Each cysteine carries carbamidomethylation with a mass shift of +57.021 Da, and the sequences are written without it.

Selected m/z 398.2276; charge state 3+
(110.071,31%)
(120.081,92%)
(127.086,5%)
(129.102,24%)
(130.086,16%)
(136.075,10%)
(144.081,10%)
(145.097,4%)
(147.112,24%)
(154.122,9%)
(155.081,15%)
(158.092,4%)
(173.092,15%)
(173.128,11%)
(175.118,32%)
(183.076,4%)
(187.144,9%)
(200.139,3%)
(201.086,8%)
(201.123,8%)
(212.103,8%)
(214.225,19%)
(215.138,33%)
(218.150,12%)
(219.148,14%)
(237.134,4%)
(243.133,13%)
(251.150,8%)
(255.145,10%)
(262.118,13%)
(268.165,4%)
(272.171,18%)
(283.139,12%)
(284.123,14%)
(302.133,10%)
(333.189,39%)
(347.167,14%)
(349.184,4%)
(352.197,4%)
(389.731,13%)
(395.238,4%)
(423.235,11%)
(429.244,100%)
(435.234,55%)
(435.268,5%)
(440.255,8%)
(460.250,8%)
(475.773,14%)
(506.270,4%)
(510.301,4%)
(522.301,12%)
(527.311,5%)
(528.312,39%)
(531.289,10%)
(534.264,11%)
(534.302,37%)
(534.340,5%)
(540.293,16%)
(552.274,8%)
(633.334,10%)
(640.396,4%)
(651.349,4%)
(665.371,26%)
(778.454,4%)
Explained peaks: 147.11 [y1 +K] | 218.15 [y2 +A] | 429.24 [y4 +PN] | 778.45 [y7 +LHV] | 389.73 [y7²⁺] | 440.26 [y8²⁺ +T] | 475.77 [y9²⁺ +A] | 540.29 [y10²⁺ +E] | 243.13 [b2 +IE] | 129.10 [y1-H2O] | 130.09 [y1-NH3] | 200.14 [y2-H2O] | 201.12 [y2-NH3] | 531.29 [y10-H2O²⁺] | 215.14 [a2] | 145.10 [int AT-CO] | 155.08 [int AT-H2O] | 173.09 [int AT] | 183.08 [int EA-H2O] | 201.09 [int EA] | 212.10 [int PN] | 237.13 [int HV] | 251.15 [int LH] | 283.14 [int PNA] | 284.12 [int EAT-H2O] | 302.13 [int EAT] | 352.20 [int TLH] | 423.24 [int ATLH] | 110.07 [H immonium]
Best hit: IEATLHVPNAK (prob. 99%)
Modifications: none
Chemical formula: C53H89N15O16
Calculated mass: 1191.6612 Da
Error: -0.2 ppm
Matched intensity: 44%
Order not shown by the fragments: L5-V7, P8-N9

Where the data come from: The protease used was trypsin. Instrument used: Q Exactive HF.